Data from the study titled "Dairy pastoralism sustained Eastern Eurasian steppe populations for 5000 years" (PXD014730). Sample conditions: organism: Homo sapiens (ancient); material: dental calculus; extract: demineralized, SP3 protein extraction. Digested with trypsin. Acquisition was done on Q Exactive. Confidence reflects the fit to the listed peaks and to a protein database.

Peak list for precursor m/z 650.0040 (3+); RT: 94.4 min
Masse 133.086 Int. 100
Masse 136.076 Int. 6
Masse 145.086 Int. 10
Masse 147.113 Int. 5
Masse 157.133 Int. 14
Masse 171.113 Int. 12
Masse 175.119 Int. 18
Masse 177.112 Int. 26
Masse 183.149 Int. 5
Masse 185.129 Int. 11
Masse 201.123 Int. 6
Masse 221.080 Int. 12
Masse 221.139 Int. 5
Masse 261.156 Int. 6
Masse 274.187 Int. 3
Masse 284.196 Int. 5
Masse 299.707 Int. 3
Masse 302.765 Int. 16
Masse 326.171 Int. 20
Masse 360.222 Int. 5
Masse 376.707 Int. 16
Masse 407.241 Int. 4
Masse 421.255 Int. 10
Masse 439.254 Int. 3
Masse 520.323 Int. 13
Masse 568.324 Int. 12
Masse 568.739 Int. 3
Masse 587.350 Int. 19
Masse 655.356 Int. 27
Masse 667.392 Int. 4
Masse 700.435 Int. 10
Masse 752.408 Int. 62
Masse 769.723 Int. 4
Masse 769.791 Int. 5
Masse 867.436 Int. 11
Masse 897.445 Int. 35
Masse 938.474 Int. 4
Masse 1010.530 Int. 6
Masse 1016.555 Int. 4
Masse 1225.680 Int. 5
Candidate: VGLHLFDDLADPSFFVR
Chance of being right: 99%
Modifications: none | Calculated monoisotopic mass: 1946.9890 Da | Precursor error: +0.6 ppm | Cleavages seen: 12 of 16 | Observed mass: 1946.990 Da | Order not fixed by the main ion series: V1-H4
Fragment assignments:
175.119	y1
274.187	y2
421.255	y3
568.324	y4
655.356	y5
752.408	y6
376.707	y6^2
867.436	y7
938.474	y8
407.241	b4
520.323	b5
667.392	b6
897.445	b8
1010.530	b9
157.133	LA-28 internal
171.113	GL internal
185.129	LA internal